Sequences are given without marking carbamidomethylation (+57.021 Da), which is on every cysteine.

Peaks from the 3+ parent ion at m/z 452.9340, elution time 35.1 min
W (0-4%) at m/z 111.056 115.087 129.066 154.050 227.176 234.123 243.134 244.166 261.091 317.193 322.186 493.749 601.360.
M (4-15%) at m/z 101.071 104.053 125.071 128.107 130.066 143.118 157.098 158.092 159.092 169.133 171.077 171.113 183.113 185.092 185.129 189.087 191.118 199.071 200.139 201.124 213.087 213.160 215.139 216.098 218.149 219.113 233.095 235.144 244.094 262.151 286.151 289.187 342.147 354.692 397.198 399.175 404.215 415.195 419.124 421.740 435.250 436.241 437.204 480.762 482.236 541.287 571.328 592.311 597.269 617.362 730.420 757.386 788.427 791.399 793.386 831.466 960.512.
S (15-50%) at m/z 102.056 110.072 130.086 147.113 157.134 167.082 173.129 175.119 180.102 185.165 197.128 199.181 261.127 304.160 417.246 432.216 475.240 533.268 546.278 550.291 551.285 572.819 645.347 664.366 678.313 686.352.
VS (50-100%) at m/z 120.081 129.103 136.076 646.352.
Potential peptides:
  LVALETGIQKER (0.90)
Formula: C59H105N17O19
Calculated mass: 1355.7773 Da
Explained intensity: 14%
Backbone bonds with an ion: 6 of 11
Observed mass: 1355.780 Da
Fragment matches:
101.071,imm. Q
102.056,imm. E
158.092,y1-17
175.119,y1
185.165,a2
213.160,b2
286.151,y2-18
304.160,y2
480.762,y8^2+
572.819,y10^2+
730.420,y6
831.466,y7
960.512,y8

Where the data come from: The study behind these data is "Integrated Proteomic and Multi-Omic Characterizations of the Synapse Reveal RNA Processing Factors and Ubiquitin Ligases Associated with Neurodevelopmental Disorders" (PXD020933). Organisms in this study: Homo sapiens and Mus musculus. Proteolysis: trypsin. Instrument = Q Exactive; fragmentation = HCD.